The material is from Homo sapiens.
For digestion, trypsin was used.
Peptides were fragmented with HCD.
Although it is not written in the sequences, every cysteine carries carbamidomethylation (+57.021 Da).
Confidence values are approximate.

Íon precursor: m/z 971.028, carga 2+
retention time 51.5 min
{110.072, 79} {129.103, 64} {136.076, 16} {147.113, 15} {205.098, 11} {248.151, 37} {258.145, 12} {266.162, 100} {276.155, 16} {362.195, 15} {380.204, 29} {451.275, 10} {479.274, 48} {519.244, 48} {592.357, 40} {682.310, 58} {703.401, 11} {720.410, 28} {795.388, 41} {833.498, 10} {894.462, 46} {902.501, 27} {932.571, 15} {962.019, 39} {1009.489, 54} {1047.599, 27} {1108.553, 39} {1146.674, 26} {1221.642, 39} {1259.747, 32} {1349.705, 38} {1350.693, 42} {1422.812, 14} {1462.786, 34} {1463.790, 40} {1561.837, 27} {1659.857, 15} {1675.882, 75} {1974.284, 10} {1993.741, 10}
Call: HKNVIQLVDVLYNEEK, probability 0.99
Formula: C87H141N23O27; Bonds covered: 14 of 15; Protein: Serine/threonine-protein kinase STK11 (STK11, Q15831); Position in protein: 107-122; Species: Homo sapiens; Precursor neutral mass: 1940.041 Da
Fragment annotation:
{110.072, 79}[imm(H)] {129.103, 64}[y1-H2O] {136.076, 16}[imm(Y)] {147.113, 15}[y1] {205.098, 11}[unknown] {248.151, 37}[b2-H2O] {258.145, 12}[y2-H2O] {266.162, 100}[b2] {276.155, 16}[y2] {362.195, 15}[b3-H2O] {380.204, 29}[b3] {451.275, 10}[unknown] {479.274, 48}[b4] {519.244, 48}[y4] {592.357, 40}[b5] {682.310, 58}[y5] {703.401, 11}[b6-NH3] {720.410, 28}[b6] {795.388, 41}[y6] {833.498, 10}[b7] {894.462, 46}[y7] {902.501, 27}[y15++] {932.571, 15}[b8] {962.019, 39}[precursor-H2O++] {1009.489, 54}[y8] {1047.599, 27}[b9] {1108.553, 39}[y9] {1146.674, 26}[b10] {1221.642, 39}[y10] {1259.747, 32}[b11] {1349.705, 38}[y11] {1350.693, 42}[unknown] {1422.812, 14}[b12] {1462.786, 34}[y12] {1463.790, 40}[y12 isotope] {1561.837, 27}[y13] {1659.857, 15}[unknown] {1675.882, 75}[y14] {1974.284, 10}[unknown] {1993.741, 10}[unknown]